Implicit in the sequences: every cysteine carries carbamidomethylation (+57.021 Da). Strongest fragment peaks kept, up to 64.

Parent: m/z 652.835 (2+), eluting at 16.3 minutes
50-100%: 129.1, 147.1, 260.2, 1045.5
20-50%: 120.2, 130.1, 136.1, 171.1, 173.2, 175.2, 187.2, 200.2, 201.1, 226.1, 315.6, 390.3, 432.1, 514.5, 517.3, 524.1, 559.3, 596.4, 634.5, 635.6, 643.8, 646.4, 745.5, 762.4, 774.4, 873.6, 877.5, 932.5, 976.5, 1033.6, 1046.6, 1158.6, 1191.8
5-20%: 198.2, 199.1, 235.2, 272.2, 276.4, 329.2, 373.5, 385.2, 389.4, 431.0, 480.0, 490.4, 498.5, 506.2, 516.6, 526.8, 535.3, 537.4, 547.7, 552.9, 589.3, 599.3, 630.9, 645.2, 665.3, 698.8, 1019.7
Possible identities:
- IGTCGAVRDDIK, probability 99%
Formula: C53H93N17O19S | Calculated monoisotopic mass: 1303.6554 Da | Explained intensity: 43% | Backbone bonds with an ion: 9 of 11 | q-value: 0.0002
Peak assignments: 129.1 y1-H2O+ | 147.1 y1+ | 171.1 b2+ | 260.2 y2+ | 272.2 b3+ | 373.5 y6++ | 432.1 b4+ | 490.4 y4+ | 517.3 y9++ | 596.4 y11++ | 643.8 precursor-H2O++ | 646.4 y5+ | 745.5 y6+ | 873.6 y8+ | 1033.6 y9+ | 1045.5 b10+ | 1046.6 b10+ iso1 | 1158.6 b11+ | 1191.8 y11+

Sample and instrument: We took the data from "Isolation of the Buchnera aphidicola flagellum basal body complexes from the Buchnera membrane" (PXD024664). The origin of the sample is Buchnera aphidicola str. APS (Acyrthosiphon pisum). Recorded for this sample: strain: APS (symbiont of Acyrthosiphon pisum); material: Buchnera cells isolated from pea aphids; host: Acyrthosiphon pisum line LSR1, 4th instar. Digest: trypsin. Data were collected on Orbitrap Fusion. Fragment tolerance: 0.5 m/z.